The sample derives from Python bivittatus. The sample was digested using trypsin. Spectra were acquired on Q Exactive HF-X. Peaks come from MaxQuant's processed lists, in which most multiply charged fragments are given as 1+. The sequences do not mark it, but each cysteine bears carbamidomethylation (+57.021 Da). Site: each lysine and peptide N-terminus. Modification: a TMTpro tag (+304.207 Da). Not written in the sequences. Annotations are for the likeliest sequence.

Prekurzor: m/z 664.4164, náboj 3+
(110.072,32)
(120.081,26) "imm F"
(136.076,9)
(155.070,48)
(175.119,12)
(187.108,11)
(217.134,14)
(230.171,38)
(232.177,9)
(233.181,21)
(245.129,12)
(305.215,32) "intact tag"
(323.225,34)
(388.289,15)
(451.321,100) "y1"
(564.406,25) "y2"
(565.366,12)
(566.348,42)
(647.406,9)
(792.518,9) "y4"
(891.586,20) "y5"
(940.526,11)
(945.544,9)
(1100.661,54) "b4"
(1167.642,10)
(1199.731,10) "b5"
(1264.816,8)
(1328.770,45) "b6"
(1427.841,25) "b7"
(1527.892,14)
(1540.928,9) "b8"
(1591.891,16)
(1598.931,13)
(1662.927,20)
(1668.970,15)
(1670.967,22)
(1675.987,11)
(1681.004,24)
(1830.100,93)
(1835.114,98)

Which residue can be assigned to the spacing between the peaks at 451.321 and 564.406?
They sit 113.085 apart, and that matches leucine or isoleucine (L/I) (residue mass 113.084).

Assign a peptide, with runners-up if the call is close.
TKFDVEVLK [99%]